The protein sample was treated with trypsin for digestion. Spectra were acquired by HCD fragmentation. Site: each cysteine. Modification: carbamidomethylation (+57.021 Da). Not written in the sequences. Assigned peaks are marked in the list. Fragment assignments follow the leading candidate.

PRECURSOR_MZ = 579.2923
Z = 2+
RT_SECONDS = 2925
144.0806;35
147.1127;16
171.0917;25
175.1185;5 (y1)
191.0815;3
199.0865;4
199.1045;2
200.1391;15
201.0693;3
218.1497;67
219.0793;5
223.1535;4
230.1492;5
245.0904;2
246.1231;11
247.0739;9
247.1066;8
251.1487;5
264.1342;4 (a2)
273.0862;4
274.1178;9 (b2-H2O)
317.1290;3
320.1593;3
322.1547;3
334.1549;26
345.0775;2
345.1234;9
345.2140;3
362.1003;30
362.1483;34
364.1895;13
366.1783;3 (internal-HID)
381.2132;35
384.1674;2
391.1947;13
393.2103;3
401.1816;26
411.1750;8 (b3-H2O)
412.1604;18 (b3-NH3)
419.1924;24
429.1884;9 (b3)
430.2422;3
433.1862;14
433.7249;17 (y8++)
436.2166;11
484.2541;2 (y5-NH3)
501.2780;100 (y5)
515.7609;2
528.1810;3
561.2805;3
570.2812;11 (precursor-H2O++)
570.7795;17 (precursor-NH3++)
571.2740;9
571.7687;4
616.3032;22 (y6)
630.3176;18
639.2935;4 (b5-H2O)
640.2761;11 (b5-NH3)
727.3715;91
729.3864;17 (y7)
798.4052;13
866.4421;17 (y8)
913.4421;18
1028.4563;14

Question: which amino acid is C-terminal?
Arginine (R).

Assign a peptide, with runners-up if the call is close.
QYHIDPSAAR
Confidence in the match: highly likely, 90%
Other candidates: -
Probable second peptide in the scan: MDDAPEASAPR, charge 2, m/z 580.26; its peaks: b2 247.0739, b3 362.1003, y4 430.2422, y6 630.3176, y7 727.3715, y8 798.4052, y10 1028.4563